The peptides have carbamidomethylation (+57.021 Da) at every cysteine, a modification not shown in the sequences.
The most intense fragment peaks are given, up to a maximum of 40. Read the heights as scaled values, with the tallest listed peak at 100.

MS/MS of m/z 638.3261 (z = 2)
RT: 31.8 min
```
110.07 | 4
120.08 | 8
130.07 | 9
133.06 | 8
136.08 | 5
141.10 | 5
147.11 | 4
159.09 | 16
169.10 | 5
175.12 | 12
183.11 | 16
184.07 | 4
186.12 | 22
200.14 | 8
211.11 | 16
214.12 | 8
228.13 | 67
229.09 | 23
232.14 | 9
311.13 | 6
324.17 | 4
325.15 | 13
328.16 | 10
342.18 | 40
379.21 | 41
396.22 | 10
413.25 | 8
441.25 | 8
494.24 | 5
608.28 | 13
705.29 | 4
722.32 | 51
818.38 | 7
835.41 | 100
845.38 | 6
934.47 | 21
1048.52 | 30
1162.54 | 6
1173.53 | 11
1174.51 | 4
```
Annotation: 120.08 = immonium F, 175.12 = y1, 186.12 = internal NV-CO, 200.14 = a2, 211.11 = b2-NH3, 214.12 = internal NV, 228.13 = b2, 229.09 = internal NN, 232.14 = y2, 324.17 = b3-H2O, 325.15 = b3-NH3, 328.16 = internal NNV, 342.18 = b3, 379.21 = y3, 413.25 = a4, 441.25 = b4, 494.24 = y4, 608.28 = y5, 722.32 = y6, 818.38 = y7-NH3, 835.41 = y7, 934.47 = y8, 1048.52 = y9
Candidates, best first:
1. LNNVLNNDFGR	99%
Modifications: none | Molecular formula: C54H86N18O18 | Calculated monoisotopic mass: 1274.6367 Da | Precursor error: +0.7 ppm | Observed mass: 1274.638 Da

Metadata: The proteins underwent trypsin digestion. These are HCD spectra acquired on Q Exactive HF.